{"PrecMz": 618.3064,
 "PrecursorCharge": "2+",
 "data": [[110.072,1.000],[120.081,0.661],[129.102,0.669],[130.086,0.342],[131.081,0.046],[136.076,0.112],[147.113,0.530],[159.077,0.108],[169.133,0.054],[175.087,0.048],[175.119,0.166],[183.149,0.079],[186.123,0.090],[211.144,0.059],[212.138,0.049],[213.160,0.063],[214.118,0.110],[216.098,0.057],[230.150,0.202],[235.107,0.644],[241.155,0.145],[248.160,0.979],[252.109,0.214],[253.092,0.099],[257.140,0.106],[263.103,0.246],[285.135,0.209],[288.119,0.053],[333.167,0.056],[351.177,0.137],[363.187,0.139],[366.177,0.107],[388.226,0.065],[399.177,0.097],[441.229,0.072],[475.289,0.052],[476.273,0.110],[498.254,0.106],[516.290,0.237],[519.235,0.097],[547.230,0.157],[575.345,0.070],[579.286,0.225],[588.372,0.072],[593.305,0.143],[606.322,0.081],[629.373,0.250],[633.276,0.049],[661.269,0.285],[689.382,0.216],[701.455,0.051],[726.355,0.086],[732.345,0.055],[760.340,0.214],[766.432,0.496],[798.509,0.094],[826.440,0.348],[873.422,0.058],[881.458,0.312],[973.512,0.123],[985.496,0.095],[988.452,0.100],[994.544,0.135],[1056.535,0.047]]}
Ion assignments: {"110.072": "imm(H)", "248.160": "y2", "129.102": "y1-18", "120.081": "imm(F)", "235.107": "a2", "147.113": "y1", "826.440": "y7", "130.086": "y1-17", "661.269": "b5", "263.103": "b2", "689.382": "y6", "760.340": "b6", "252.109": "internal HN", "285.135": "internal FH", "230.150": "y2-18", "547.230": "b4", "363.187": "y3", "351.177": "internal HNV", "973.512": "y8", "214.118": "internal NV", "476.273": "y4", "257.140": "internal FH-28", "988.452": "b8", "519.235": "a4", "399.177": "internal FHN", "186.123": "internal NV-28", "575.345": "y5", "213.160": "internal VL", "873.422": "b7", "732.345": "a6", "633.276": "a5"}
Best hit: DFFHNVLDTK
Confidence in the match: 0.99
Calculated mass: 1234.5982 Da
Explained intensity: 68%
Cleavages seen: 8 of 9
Protein: Large ribosomal subunit protein mL38 (LOC118281674, A0A9R0DKS6)
Protein's organism: Spodoptera frugiperda
Measured neutral mass: 1234.598 Da

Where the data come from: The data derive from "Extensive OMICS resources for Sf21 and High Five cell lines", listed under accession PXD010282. Species in the dataset: Spodoptera frugiperda and Trichoplusia ni. Sample conditions: strain: Sf21; material: cells; extract: tryptic peptides, high pH reversed-phase prefractionated; method: MaxQuant Andromeda peak list, HCD FTMS. The proteins underwent trypsin digestion. Fragment peaks have been charge-reduced to 1+ wherever their charge could be determined.